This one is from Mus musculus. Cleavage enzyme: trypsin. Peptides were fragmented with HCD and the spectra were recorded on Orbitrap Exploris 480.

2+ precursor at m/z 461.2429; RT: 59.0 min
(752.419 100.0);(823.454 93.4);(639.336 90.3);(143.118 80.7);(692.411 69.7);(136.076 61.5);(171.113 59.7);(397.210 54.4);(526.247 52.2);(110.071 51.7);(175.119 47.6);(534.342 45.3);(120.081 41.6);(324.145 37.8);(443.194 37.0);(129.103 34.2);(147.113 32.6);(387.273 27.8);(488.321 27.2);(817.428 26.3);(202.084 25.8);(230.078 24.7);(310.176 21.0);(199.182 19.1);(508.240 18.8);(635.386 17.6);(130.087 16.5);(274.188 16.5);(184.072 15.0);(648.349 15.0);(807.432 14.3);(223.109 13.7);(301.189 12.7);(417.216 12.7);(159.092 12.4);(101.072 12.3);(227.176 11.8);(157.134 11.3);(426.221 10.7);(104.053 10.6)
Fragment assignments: 175.12 is y1 +R; 274.19 is y2 +V; 387.27 is y3 +L; 534.34 is y4 +F; 635.39 is y5 +T; 692.41 is y6 +G; 807.43 is y7 +D; 230.08 is b2 +ND; 202.08 is a2; 120.08 is imm F
Top hit: NDGTFLVR (high, 99%)
Modifications: none; Monoisotopic mass: 920.4716 Da; Intensity explained: 24%; Cleavages seen: 7 of 7; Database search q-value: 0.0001; Species: Mus musculus; Measured neutral mass: 920.471 Da
Another precursor seems to contribute: VAIIESYK/2 at m/z 461.77, with 147.11 is y1; 171.11 is b2; 310.18 is y2; 397.21 is y3; 639.34 is y5; 752.42 is y6; 823.45 is y7